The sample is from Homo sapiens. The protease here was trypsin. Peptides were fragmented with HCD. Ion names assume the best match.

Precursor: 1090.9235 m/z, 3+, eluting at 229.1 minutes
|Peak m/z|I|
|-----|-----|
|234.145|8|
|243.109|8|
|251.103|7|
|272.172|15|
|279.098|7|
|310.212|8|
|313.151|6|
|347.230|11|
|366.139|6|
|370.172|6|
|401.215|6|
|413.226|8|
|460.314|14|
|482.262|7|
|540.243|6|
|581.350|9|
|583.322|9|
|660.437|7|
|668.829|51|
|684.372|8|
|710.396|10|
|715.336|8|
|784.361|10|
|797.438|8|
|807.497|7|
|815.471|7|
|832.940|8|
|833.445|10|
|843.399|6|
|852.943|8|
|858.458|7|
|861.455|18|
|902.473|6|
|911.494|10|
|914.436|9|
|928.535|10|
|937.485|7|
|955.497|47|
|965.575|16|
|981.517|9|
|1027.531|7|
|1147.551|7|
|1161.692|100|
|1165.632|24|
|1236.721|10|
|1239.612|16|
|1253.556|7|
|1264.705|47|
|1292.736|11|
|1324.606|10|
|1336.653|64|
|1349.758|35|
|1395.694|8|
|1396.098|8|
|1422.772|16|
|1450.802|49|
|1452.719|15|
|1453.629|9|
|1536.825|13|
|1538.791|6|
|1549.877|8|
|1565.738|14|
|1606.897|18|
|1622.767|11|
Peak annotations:
y(2) +SK	234.15
y(3) +L	347.23
y(4) +I	460.31
y(6) +TV	660.44
y(7) +F	807.50
y(9) +SA	965.58
y(11) +PV	1161.69
y(11)(2+)	581.35
y(12) +M	1292.74
y(13) +G	1349.76
y(14) +T	1450.80
y(15) +V	1549.88
y(16) +G	1606.90
b(4)	413.23
b(7) +PSL	710.40
b(8) +S	797.44
b(10) +GT	955.50
b(12) +PL	1165.63
b(12)(2+)	583.32
b(13) +V	1264.71
b(15) +SA	1422.77
b(16) +N	1536.83
b(17)(2+) +Q	832.94
b(18)(2+) +G	861.46
b(10)-H2O	937.49
b(18)-NH3(2+)	852.94
b(19)-NH3(2+)	902.47
b(21)-NH3(2+)	981.52
internal NQ	243.11
internal PLV	310.21
b(17)(2+) iso1	833.45
First choice: AGQRPSLSGTPLVSANQGVTGMPVSAFTVILSK
How sure: 0.99
Other candidates: n/a
Theoretical neutral mass: 3269.7442 Da
Error: +1.4 ppm
Bond coverage: 20 of 32
Protein match: Collagen alpha-1(X) chain (COL10A1, Q03692)
Organism: Homo sapiens
Likely co-fragmented peptide: DYLGDFIEHYAQLGPSQPPDLAQAQDEPR, charge 3, m/z 1090.85; its peaks: y(2) 272.17, b(2) 279.10, y(3) 401.22, y(6) 715.34, y(7) 843.40, y(8) 914.44, b(10) 1253.56, y(12) 1336.65, b(13) 1565.74